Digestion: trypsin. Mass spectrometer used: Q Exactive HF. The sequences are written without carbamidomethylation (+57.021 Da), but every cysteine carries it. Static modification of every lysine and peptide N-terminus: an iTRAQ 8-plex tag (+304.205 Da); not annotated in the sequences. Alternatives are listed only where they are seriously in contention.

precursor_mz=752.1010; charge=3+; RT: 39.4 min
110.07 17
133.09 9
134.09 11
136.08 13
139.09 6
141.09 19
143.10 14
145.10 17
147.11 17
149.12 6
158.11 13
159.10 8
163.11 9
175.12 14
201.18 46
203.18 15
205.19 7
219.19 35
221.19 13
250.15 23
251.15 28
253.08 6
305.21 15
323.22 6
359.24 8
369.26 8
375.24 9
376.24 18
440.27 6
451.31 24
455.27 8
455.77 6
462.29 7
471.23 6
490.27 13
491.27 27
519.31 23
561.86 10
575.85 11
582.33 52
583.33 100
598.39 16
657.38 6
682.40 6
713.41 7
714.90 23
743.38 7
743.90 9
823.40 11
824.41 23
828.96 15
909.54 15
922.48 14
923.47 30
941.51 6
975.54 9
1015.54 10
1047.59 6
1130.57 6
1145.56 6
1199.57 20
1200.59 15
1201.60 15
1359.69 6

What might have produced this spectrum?
- KGENIYDLDFK: 0.99

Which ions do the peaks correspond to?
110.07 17 ?
133.09 9 ?
134.09 11 ?
136.08 13 immonium Y
139.09 6 ?
141.09 19 ?
143.10 14 ?
145.10 17 ?
147.11 17 ?
149.12 6 ?
158.11 13 ?
159.10 8 ?
163.11 9 ?
175.12 14 ?
201.18 46 ?
203.18 15 ?
205.19 7 ?
219.19 35 ?
221.19 13 ?
250.15 23 ?
251.15 28 ?
253.08 6 ?
305.21 15 whole tag
323.22 6 ?
359.24 8 ?
369.26 8 b1^2+
375.24 9 ?
376.24 18 ?
440.27 6 ?
451.31 24 y1
455.27 8 ?
455.77 6 ?
462.29 7 b3^2+
471.23 6 ?
490.27 13 ?
491.27 27 ?
519.31 23 b4^2+
561.86 10 ?
575.85 11 b5^2+
582.33 52 ?
583.33 100 ?
598.39 16 y2
657.38 6 b6^2+
682.40 6 ?
713.41 7 y3
714.90 23 b7^2+
743.38 7 ?
743.90 9 ?
823.40 11 ?
824.41 23 ?
828.96 15 b9^2+
909.54 15 ?
922.48 14 ?
923.47 30 ?
941.51 6 y5
975.54 9 ?
1015.54 10 ?
1047.59 6 ?
1130.57 6 ?
1145.56 6 ?
1199.57 20 ?
1200.59 15 ?
1201.60 15 ?
1359.69 6 ?

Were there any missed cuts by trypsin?
The number of missed sites is 1: after K1.

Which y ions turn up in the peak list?
y1, y2, y3 and y5.